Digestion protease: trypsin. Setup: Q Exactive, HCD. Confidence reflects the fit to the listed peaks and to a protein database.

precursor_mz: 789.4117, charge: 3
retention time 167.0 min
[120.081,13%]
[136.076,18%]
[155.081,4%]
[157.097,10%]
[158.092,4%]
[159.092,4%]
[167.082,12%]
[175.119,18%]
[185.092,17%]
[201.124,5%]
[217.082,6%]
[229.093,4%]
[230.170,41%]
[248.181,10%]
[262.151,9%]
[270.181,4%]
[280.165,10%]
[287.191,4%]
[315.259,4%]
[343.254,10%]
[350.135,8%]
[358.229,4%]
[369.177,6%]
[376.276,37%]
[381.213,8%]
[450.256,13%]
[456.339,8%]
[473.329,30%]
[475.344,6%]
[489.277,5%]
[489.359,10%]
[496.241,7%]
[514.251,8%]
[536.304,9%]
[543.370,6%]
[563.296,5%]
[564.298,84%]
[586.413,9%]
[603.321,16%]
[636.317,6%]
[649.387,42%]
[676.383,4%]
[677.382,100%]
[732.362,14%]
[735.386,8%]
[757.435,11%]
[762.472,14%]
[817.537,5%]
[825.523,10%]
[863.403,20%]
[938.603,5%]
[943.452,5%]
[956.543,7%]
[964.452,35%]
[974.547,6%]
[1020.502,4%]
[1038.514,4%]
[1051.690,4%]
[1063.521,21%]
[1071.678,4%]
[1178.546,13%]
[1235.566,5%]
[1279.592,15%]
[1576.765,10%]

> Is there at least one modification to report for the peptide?
Yes. Present: a TMT 6/10/11-plex tag on the N-terminus.

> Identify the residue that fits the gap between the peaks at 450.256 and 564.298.
They sit 114.042 apart, and that matches asparagine (N) (residue mass 114.043).

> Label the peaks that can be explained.
y(1) +R: 175.119
y(2) +S: 262.151
y(4) +NL: 489.277
y(5) +N: 603.321
y(6) +E: 732.362
y(7) +M: 863.403
y(8) +T: 964.452
y(9) +V: 1063.521
y(10) +D: 1178.546
y(11) +T: 1279.592
y(14) +PSI: 1576.765
b(1) +(+229.16)-G: 287.191
b(2) +Y: 450.256
b(3) +N: 564.298
b(4) +L: 677.382
b(7) +LPS: 974.547
y(1)-NH3: 158.092
b(7)-H2O: 956.543
a(3): 536.304
a(4): 649.387
internal PS-CO: 157.097
internal PS-H2O: 167.082
internal PS: 185.092
internal SI: 201.124
internal TD: 217.082
internal NN: 229.093
internal PSITD: 514.251
immonium Y: 136.076
intact tag: 230.170

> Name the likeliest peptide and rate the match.
(+229.16)-GYNLLPSITDVTMENNLSR
Conf.: 0.99

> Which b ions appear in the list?
b1, b2, b3, b4 and b7.

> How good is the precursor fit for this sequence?
Calculated m/z 789.4123 implies an error of -0.8 ppm.